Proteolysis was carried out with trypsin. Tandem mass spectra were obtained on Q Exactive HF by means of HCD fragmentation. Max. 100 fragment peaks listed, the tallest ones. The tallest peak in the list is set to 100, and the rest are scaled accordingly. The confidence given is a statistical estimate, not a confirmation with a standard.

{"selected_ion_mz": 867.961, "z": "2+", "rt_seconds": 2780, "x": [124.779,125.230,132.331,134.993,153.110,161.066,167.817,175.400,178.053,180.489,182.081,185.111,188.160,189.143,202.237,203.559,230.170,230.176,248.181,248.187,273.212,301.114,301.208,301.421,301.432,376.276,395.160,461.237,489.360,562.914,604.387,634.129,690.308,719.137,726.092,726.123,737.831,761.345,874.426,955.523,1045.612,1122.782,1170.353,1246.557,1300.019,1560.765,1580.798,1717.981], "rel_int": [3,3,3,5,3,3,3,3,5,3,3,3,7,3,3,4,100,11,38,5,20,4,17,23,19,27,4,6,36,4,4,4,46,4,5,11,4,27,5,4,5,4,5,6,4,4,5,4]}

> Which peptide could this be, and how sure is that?
(tmt)-AC(cam)GGDAIQEDLK(tmt) [99%]

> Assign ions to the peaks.
y1 (376.28), y2 (489.36), y3 (604.39), y7 (1045.61), b1 (301.21), b2 (461.24), b5 (690.31), b6 (761.35), b7 (874.43), b10 (1246.56), a1 (273.21), int(GGDA) (301.11), intact tag (230.17)

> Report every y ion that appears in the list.
y1, y2, y3 and y7.

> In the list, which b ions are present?
b1, b2, b5, b6, b7 and b10.